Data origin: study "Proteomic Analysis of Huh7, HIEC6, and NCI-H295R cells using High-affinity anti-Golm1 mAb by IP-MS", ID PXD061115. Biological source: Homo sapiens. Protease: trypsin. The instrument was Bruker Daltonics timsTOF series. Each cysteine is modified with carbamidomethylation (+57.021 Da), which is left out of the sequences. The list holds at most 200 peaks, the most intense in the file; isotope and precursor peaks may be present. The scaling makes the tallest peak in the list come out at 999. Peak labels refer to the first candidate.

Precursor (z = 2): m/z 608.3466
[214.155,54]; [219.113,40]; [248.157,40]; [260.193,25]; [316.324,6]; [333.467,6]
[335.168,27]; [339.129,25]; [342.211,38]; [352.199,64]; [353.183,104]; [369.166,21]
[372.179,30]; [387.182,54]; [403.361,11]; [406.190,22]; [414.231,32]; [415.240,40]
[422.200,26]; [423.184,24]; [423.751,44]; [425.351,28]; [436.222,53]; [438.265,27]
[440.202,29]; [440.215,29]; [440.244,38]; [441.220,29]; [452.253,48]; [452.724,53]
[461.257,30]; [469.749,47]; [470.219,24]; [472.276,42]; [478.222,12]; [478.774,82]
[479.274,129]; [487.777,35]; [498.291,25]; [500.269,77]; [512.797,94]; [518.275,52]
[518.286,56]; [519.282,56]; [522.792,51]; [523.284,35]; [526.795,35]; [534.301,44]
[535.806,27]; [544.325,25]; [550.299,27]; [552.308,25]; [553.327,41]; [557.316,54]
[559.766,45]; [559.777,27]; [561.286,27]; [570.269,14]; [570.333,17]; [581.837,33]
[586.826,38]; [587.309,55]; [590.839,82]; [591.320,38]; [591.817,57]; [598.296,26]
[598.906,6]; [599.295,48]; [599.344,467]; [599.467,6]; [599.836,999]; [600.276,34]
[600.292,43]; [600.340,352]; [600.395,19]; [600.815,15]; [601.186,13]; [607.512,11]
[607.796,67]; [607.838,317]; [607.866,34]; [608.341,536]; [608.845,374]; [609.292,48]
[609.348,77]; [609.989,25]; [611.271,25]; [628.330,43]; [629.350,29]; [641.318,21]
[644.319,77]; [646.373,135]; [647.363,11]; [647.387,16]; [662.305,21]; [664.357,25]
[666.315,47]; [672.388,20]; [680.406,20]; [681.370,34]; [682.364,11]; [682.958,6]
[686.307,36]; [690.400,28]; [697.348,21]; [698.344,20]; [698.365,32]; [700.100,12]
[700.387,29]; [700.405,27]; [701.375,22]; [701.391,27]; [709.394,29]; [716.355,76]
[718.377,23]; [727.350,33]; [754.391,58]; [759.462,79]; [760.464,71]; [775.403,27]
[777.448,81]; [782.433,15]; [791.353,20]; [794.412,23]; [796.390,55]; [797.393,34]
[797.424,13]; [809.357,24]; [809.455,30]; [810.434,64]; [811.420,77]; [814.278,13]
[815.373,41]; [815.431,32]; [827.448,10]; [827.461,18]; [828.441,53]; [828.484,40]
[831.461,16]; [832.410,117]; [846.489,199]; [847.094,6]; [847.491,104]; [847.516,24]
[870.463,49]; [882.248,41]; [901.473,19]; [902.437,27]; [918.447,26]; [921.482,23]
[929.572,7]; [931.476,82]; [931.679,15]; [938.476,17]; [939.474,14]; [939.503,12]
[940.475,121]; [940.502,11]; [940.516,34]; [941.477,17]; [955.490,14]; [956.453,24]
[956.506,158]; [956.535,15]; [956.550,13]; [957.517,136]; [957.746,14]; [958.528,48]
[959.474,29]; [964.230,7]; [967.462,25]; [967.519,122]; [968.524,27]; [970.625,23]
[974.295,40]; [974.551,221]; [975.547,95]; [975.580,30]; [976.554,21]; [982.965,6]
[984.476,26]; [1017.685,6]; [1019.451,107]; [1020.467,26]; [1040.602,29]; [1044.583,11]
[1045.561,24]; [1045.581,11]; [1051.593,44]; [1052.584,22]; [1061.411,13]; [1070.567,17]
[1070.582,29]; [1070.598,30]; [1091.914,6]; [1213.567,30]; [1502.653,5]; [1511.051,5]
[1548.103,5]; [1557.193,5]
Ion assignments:
* 214.155 = a2
* 260.193 = y2
* 342.211 = a3
* 352.199 = b3-H2O
* 353.183 = b3-NH3
* 372.179 = int. EEI
* 414.231 = b7 2+
* 415.240 = y7-NH3 2+
* 423.751 = y7 2+
* 440.215 = b4-NH3
* 469.749 = b8-H2O 2+
* 478.774 = y8-H2O 2+
* 479.274 = y8-NH3 2+
* 487.777 = y8 2+
* 500.269 = y4-H2O
* 518.286 = y4
* 526.795 = b9-NH3 2+
* 535.806 = y9-NH3 2+
* 544.325 = y9 2+
* 552.308 = b5-H2O
* 570.333 = b5
* 599.344 = precursor-H2O 2+
* 599.836 = precursor-NH3 2+
* 600.340 = precursor-NH3 2+ isotope
* 629.350 = y5-NH3
* 646.373 = y5
* 680.406 = b6-H2O
* 759.462 = y6
* 760.464 = y6 isotope
* 809.455 = b7-H2O
* 810.434 = b7-NH3
* 827.461 = b7
* 828.484 = y7-H2O
* 846.489 = y7
* 847.491 = y7 isotope
* 938.476 = b8-H2O
* 939.474 = b8-H2O isotope
* 956.506 = b8
* 956.535 = y8-H2O
* 957.517 = b8 isotope
* 958.528 = b8 2nd isotope
* 974.551 = y8
* 975.547 = y8 isotope
* 976.554 = y8 2nd isotope
* 1051.593 = b9-H2O
* 1070.598 = y9-NH3
Top candidate: QIQSLKEEIK
Probability correct: 0.99
Modifications: none | Molecular formula: C53H94N14O18 | Calculated monoisotopic mass: 1214.6871 Da | Intensity explained: 42% | Bonds covered: 8 of 9 | Order not fixed by the main ion series: I9-K10
Probable second peptide in the scan: GLLVDRPSETK (2+, m/z 607.84): b5 498.291, y5 561.286, y7 832.410, b9 967.519